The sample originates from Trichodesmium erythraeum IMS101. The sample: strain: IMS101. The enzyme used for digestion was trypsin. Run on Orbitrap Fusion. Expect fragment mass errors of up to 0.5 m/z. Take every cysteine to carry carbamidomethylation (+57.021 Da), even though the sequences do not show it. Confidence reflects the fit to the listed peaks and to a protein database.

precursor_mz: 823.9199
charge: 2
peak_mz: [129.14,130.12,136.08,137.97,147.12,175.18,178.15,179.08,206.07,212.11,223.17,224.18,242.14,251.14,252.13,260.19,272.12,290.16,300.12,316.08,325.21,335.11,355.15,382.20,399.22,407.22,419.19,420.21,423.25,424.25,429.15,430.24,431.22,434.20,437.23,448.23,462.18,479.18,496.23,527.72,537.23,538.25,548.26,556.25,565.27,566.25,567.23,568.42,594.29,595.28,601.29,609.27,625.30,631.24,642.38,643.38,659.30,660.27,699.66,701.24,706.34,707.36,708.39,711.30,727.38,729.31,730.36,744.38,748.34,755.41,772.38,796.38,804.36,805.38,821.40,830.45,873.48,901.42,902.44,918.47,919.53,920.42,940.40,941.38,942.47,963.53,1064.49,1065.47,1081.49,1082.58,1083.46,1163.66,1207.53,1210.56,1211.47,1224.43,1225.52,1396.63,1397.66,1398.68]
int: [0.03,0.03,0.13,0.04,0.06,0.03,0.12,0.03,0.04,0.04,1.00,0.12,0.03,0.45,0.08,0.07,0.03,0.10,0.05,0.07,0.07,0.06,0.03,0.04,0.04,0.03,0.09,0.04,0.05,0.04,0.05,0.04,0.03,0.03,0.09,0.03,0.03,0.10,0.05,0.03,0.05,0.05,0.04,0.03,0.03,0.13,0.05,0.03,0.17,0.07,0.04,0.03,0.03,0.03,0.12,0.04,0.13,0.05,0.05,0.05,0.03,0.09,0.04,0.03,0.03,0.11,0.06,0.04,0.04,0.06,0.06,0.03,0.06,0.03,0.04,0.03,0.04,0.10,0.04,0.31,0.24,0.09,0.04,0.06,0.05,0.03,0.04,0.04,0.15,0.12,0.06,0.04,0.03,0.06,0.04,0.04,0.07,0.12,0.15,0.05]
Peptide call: HIWEYPNLGNYLK [confident]
Chemical formula: C79H111N19O20
Monoisotopic mass: 1645.8253 Da
Share of listed intensity explained: 55%
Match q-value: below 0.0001
From protein: Glutathione S-transferase-like (Tery_4511, Q10W78)
Species: Trichodesmium erythraeum
Stretches of unproven order: H1-I2
Peak annotations: y(1) at 147.12 | y(2) at 260.19 | y(3) at 423.25 | y(4) at 537.23 | y(5) at 594.29 | y(6) at 707.36 | y(7) at 821.40 | y(8) at 918.47 | y(9) at 1081.49 | y(10) at 1210.56 | y(11) at 1396.63 | b(2) at 251.14 | b(3) at 437.23 | b(4) at 566.25 | b(5) at 729.31 | b(7) at 940.40 | y(1)-H2O at 129.14 | y(1)-NH3 at 130.12 | y(2)-H2O at 242.14 | y(7)-NH3 at 804.36 | y(8)-NH3 at 901.42 | y(9)-NH3 at 1064.49 | b(3)-H2O at 419.19 | b(4)-H2O at 548.26 | b(5)-H2O at 711.30 | b(10)-NH3 at 1207.53 | a(2) at 223.17 | a(4) at 538.25 | a(5) at 701.24 | imm Y at 136.08 | b(4) M+1 at 567.23 | y(5) M+1 at 595.28 | y(6) M+1 at 708.39 | b(5) M+1 at 730.36 | y(7)-NH3 M+1 at 805.38 | y(8)-NH3 M+1 at 902.44 | y(9) M+1 at 1082.58 | y(10) M+1 at 1211.47